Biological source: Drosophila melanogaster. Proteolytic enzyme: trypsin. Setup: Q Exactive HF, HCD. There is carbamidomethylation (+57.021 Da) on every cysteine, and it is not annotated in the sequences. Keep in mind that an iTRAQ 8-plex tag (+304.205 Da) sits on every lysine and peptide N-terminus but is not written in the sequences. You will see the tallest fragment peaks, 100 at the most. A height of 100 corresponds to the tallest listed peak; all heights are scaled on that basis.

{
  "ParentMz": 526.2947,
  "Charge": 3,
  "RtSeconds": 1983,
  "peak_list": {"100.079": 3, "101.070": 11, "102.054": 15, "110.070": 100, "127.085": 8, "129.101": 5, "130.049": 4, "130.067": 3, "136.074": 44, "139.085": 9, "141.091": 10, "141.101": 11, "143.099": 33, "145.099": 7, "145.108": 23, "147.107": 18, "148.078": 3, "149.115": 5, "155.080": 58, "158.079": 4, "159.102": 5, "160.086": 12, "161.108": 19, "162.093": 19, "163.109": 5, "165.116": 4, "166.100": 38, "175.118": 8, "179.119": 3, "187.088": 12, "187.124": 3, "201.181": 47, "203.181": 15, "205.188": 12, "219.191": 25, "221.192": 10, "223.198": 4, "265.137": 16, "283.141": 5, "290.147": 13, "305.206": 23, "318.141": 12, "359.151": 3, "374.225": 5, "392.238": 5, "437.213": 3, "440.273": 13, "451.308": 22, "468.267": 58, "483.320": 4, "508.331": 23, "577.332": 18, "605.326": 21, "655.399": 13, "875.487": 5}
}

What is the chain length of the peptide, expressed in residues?
Residues: 8.

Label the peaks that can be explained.
- 110.070: immonium H
- 468.267: b1
- 136.074: immonium Y
- 305.206: tag ion
- 508.331: y2
- 451.308: y1
- 605.326: b2
- 577.332: a2
- 440.273: a1
- 655.399: y3
- 318.141: int. PGY
- 875.487: y5

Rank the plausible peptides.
{"YHPGYFGK": "99%"}

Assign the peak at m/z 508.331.
m/z: 508.331 | Ion: y2 | Description: the last 2 residues (GK), charge 1+

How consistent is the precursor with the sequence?
Calculated m/z: 526.2959; error: -2.3 ppm.

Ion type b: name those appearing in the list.
b1 and b2.